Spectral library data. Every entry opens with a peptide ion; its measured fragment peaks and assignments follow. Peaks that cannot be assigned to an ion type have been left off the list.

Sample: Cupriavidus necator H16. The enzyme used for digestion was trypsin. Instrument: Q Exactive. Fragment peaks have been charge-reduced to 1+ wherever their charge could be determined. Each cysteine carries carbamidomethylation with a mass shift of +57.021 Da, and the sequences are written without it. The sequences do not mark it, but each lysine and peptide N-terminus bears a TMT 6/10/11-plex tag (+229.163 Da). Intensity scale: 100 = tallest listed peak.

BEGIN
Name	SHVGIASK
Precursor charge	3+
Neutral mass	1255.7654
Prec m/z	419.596
idx	m/z	I(rel)	ion
1	110.072	19	Imm-H
2	143.119	22	int. GI-CO
3	171.114	4	int. GI
4	227.635	24	b(2)++
5	230.171	54	intact tag
6	289.209	4	a(1)
7	317.204	21	b(1)
8	362.223	2	b(5)++
9	376.277	41	y(1)
10	426.268	19	a(2)
11	436.252	7	b(2)-H2O
12	454.263	100	b(2)
13	463.309	46	y(2)
14	516.336	3	y(3)-H2O
15	525.336	13	a(3)
16	534.347	62	y(3)
17	553.332	22	b(3)
18	610.353	79	b(4)
19	647.430	8	y(4)
20	704.452	18	y(5)
END
Confidence: confident, 99%

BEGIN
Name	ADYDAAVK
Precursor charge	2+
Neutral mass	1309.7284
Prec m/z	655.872
idx	m/z	I(rel)	ion
1	230.171	24	intact tag
2	273.213	5	a(1)
3	301.208	6	b(1)
4	376.277	15	y(1)
5	416.235	19	b(2)
6	475.345	7	y(2)
7	546.383	5	y(3)
8	551.303	1	a(3)
9	579.298	3	b(3)
10	617.419	14	y(4)
11	694.325	21	b(4)
12	732.446	4	y(5)
13	737.373	2	a(5)
14	765.362	8	b(5)
15	808.405	2	a(6)
16	836.399	12	b(6)
17	895.510	7	y(6)
18	907.473	1	a(7)
19	935.468	7	b(7)
20	1010.536	4	y(7)
21	1310.738	100	precursor
END
Confidence: confident, 99%

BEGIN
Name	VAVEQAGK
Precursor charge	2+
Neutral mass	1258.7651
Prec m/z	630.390
idx	m/z	I(rel)	ion
1	101.072	1	Imm-Q
2	230.172	51	intact tag
3	301.245	13	a(1)
4	329.240	16	b(1)
5	372.283	2	a(2)
6	376.278	10	y(1)
7	400.278	16	b(2)
8	433.300	10	y(2)
9	471.351	2	a(3)
10	499.346	9	b(3)
11	504.337	8	y(3)
12	600.398	1	a(4)
13	615.368	2	y(4)-NH3
14	628.389	9	b(4)
15	632.396	7	y(4)
16	728.450	2	a(5)
17	743.430	2	y(5)-H2O
18	756.447	6	b(5)
19	761.438	10	y(5)
20	827.484	5	b(6)
21	860.505	7	y(6)
22	884.504	2	b(7)
23	931.544	14	y(7)
24	1259.778	100	precursor
END
Confidence: confident, 99%

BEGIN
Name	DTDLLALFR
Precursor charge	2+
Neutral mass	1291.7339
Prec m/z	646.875
idx	m/z	I(rel)	ion
1	112.088	3	Imm-R-NH3
2	120.082	19	Imm-F
3	158.093	7	y(1)-NH3
4	175.120	29	y(1)
5	185.129	2	int. LA
6	199.182	1	int. LL-CO
7	227.176	1	int. LL
8	230.171	14	intact tag
9	298.214	2	int. LLA
10	305.162	10	y(2)-NH3
11	322.189	3	y(2)
12	330.168	2	int. TDL
13	345.199	8	b(1)
14	418.248	4	a(2)
15	435.274	2	y(3)
16	446.247	2	b(2)
17	489.287	2	y(4)-NH3
18	506.310	3	y(4)
19	561.273	24	b(3)
20	619.399	2	y(5)
21	674.358	22	b(4)
22	732.478	19	y(6)
23	759.447	2	a(5)
24	787.442	20	b(5)
25	830.483	2	y(7)-NH3
26	847.507	2	y(7)
27	858.479	23	b(6)
28	948.553	12	y(8)
29	971.563	6	b(7)
30	1292.745	100	precursor
END
Confidence: confident, 99%

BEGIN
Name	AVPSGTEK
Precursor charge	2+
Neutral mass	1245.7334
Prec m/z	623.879
idx	m/z	I(rel)	ion
1	230.171	64	intact tag
2	273.214	14	a(1)
3	301.209	48	b(1)
4	372.283	14	a(2)
5	376.277	15	y(1)
6	400.277	29	b(2)
7	505.319	3	y(2)
8	606.368	2	y(3)
9	663.389	4	y(4)
10	750.421	5	y(5)
11	829.467	2	y(6)-H2O
12	847.474	42	y(6)
13	871.478	3	b(7)
14	946.545	5	y(7)
15	1246.750	100	precursor
END
Confidence: probable, 90%